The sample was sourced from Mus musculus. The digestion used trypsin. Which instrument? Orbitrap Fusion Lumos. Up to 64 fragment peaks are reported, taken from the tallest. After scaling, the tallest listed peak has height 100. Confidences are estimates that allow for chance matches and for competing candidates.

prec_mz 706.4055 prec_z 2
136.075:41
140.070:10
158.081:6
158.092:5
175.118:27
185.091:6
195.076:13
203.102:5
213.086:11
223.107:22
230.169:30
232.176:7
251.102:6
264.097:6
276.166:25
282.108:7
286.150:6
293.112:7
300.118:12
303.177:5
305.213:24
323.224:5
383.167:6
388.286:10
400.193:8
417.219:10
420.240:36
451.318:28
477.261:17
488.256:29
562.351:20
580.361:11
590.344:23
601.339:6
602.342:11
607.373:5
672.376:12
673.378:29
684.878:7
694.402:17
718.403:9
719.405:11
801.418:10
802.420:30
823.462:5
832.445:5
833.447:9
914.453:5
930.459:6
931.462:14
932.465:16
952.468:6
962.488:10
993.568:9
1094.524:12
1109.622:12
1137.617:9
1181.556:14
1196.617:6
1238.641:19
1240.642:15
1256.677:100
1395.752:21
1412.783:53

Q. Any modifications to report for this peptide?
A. Yes. Reportable: a TMTpro tag on the N-terminus and a TMTpro tag on K7.

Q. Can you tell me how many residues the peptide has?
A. Peptide length = 7 residues.

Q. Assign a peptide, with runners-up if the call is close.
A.
1) (tmtpro)-DGLQNEK(tmtpro) [99%]

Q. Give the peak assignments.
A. 305.213 (tag ion), 420.240 (b1), 451.318 (y1), 477.261 (b2), 562.351 (a3), 580.361 (y2), 590.344 (b3), 694.402 (y3), 718.403 (b4), 832.445 (b5)